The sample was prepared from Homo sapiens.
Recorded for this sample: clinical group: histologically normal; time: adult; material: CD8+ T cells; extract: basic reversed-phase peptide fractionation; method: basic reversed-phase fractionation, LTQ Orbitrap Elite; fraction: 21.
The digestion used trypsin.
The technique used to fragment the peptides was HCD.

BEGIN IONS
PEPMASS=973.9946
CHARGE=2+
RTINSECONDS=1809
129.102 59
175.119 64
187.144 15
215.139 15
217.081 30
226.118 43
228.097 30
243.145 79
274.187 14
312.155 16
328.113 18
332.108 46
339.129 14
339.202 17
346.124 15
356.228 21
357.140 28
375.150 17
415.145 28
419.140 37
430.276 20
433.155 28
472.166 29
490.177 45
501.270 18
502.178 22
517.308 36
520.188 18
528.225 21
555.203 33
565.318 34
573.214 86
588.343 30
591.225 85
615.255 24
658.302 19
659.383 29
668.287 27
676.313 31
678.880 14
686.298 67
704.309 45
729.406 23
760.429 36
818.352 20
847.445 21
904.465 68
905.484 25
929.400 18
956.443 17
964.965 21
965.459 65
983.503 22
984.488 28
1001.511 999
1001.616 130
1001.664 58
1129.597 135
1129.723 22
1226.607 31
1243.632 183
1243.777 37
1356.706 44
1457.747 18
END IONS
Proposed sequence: ASSEDTLNKPGSTAASGVVR
Confidence in the match: 99%
PTMs: none; Molecular formula: C79H135N25O32; Calculated mass: 1945.9705 Da; Cleavages seen: 13 of 19; Protein match: Cytospin-B (SPECC1, Q5M775); Protein's organism: Homo sapiens; Measured neutral mass: 1945.975 Da; Order taken from the database: A1-E4, P10-S12, G17-V18
Ion assignments: 175.119 [y(1)+] | 228.097 [b(3)-H2O+] | 274.187 [y(2)+] | 328.113 [int. EDT-H2O] | 332.108 [int. SED] | 346.124 [int. EDT] | 356.228 [y(3)-NH3+] | 357.140 [b(4)-H2O+] | 375.150 [b(4)+] | 419.140 [int. SSED] | 430.276 [y(4)+] | 433.155 [int. SEDT] | 472.166 [b(5)-H2O+] | 490.177 [b(5)+] | 501.270 [y(11)++] | 517.308 [y(5)+] | 565.318 [y(12)++] | 573.214 [b(6)-H2O+] | 588.343 [y(6)+] | 591.225 [b(6)+] | 659.383 [y(7)+] | 676.313 [a(7)+] | 678.880 [y(14)++] | 686.298 [b(7)-H2O+] | 704.309 [b(7)+] | 729.406 [y(15)++] | 760.429 [y(8)+] | 818.352 [b(8)+]